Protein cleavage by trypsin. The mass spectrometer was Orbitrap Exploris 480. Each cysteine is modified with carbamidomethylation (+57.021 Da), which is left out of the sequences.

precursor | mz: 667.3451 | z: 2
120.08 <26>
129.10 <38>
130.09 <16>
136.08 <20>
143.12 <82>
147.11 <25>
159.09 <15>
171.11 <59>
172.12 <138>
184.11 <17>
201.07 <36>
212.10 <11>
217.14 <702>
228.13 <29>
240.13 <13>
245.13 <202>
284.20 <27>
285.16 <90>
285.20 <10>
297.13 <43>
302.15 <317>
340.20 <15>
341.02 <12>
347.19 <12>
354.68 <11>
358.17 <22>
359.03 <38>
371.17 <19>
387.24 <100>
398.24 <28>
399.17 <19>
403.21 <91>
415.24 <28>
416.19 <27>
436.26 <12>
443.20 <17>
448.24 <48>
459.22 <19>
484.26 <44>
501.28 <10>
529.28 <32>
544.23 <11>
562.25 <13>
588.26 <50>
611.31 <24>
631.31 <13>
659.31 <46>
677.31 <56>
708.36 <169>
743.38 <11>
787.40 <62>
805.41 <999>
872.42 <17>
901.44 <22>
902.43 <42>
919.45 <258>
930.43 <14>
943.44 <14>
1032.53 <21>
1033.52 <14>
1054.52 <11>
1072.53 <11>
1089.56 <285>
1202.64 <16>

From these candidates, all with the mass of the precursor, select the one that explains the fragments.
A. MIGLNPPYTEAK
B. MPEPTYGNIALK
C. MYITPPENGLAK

Pick A, MIGLNPPYTEAK. Matched b and y ions: 16 for A, 2 for B and 2 for C.

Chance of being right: 0.99
Fragment ions: 147.11 y(1), 347.19 y(3), 448.24 y(4), 611.31 y(5), 708.36 y(6), 354.68 y(6) 2+, 805.41 y(7), 403.21 y(7) 2+, 919.45 y(8), 1032.53 y(9), 1089.56 y(10), 1202.64 y(11), 245.13 b(2), 302.15 b(3), 415.24 b(4), 529.28 b(5), 129.10 y(1)-H2O, 130.09 y(1)-NH3, 787.40 y(7)-H2O, 901.44 y(8)-H2O, 902.43 y(8)-NH3, 1072.53 y(10)-NH3, 217.14 a(2), 387.24 a(4), 501.28 a(5), 143.12 int. IG-CO, 171.11 int. IG, 184.11 int. NP-CO, 212.10 int. NP, 228.13 int. LN, 284.20 int. IGL, 285.16 int. GLN, 358.17 int. PPY, 398.24 int. IGLN, 459.22 int. PPYT, 562.25 int. PYTEA, 588.26 int. PPYTE, 659.31 int. PPYTEA, 136.08 imm. Y